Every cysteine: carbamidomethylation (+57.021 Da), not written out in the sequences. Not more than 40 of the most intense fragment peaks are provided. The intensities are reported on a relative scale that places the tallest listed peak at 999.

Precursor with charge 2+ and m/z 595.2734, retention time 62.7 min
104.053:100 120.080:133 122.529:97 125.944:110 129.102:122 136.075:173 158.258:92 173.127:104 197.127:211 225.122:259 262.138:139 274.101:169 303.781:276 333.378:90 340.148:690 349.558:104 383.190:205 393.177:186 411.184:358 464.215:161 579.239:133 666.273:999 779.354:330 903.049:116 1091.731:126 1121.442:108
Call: [-17.0265]-QLDAISDAMDK 99%
Chemical formula: C49H80N12O20S | Calculated mass: 1188.5333 Da | Share of listed intensity explained: 73% | Bonds covered: 8 of 10 | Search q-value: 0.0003 | Neutral mass: 1188.532 Da
What each peak is: 262.138 = y2 | 393.177 = y3 | 464.215 = y4 | 579.239 = y5 | 666.273 = y6 | 779.354 = y7 | 225.122 = b2 | 340.148 = b3 | 411.184 = b4 | 129.102 = y1-H2O | 197.127 = a2 | 383.190 = a4 | 274.101 = internal-SDA | 104.053 = imm(M)

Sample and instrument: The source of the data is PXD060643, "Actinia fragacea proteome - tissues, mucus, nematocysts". Organism: Actinia fragacea. Proteins were proteolysed with trypsin. MS/MS on Q Exactive HF, fragmentation by HCD.